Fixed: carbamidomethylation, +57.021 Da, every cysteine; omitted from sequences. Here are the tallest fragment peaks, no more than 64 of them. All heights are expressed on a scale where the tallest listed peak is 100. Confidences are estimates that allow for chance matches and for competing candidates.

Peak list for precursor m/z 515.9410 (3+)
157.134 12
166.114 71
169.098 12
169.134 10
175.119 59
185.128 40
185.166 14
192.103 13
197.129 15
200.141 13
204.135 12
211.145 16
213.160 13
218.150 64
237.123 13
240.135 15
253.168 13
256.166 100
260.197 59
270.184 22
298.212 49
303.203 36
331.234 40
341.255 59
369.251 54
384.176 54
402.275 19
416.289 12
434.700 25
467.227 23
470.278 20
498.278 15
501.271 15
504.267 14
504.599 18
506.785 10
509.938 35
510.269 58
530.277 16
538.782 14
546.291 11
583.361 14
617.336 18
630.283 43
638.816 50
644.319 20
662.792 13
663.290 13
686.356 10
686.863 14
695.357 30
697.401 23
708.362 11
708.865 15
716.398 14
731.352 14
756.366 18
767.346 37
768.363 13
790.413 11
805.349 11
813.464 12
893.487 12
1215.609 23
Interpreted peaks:
y1 +R 175.119
y2++ +R 166.114
y9++ 538.782
y11++ +AE 638.816
b4 470.278
b5 +L 583.361
b6 +N 697.401
b11 1215.609
b12++ +R 686.356
y4-NH3 530.277
y5-NH3 644.319
y6-NH3 731.352
y12-NH3++ 708.362
b2-NH3 253.168
prec-H2O+++ 509.938
prec-NH3+++ 510.269
b12++ isotope 686.863
y12-NH3++ isotope 708.865
Putative IDs: {"LRAELNTSNSERR": "99%"}
PTMs: none
Chemical formula: C61H108N24O23
Theoretical neutral mass: 1544.8019 Da
Precursor error: -0.5 ppm
Order taken from the database: L1-R2, A3-E4, T7-E11

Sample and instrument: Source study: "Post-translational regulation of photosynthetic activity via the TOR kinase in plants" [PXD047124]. The sample analysed here came from Nicotiana benthamiana. Proteins were subjected to digestion with trypsin. The measurements used Q Exactive as the mass spectrometer and HCD for fragmentation.